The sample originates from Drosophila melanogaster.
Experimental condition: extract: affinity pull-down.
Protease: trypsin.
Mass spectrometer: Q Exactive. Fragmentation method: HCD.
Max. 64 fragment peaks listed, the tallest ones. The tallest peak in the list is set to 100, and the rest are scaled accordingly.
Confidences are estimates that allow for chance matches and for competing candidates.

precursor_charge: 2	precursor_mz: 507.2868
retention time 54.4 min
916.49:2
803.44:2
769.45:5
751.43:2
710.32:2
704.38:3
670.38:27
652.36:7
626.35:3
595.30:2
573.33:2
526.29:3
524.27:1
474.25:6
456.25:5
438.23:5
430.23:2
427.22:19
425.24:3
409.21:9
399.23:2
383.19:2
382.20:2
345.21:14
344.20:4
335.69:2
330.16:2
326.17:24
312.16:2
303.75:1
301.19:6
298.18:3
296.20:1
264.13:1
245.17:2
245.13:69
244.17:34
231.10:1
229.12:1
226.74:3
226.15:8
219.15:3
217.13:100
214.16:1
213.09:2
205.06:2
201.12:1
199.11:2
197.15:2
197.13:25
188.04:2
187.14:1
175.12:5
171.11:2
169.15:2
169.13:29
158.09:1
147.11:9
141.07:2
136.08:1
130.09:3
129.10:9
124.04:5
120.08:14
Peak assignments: y1 147.11 | y2 244.17 | y3 345.21 | y4 474.25 | y5 573.33 | y6 670.38 | y6^2 335.69 | y7 769.45 | b2 245.13 | b3 344.20 | y1-H2O 129.10 | y1-NH3 130.09 | y2-H2O 226.15 | y4-H2O 456.25 | y4-NH3^2 229.12 | y6-H2O 652.36 | y7-H2O 751.43 | a2 217.13 | internal-VP-CO 169.13 | internal-TP-CO 171.11 | internal-VP 197.13 | internal-TP 199.11 | internal-ET-H2O 213.09 | internal-ET 231.10 | internal-VPV 296.20 | internal-VET-H2O 312.16 | internal-PVE 326.17 | internal-VET 330.16 | internal-VPVE 425.24 | internal-PVET 427.22 | internal-PVETP 524.27 | imm(F) 120.08
Proposed peptide: PFVPVETPK (prob. 99%)
Mass error: -0.3 ppm
Matched intensity: 84%
Bonds covered: 7 of 8
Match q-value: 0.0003
Protein's organism: Drosophila melanogaster
Measured neutral mass: 1012.559 Da
Stretches of unproven order: P1-F2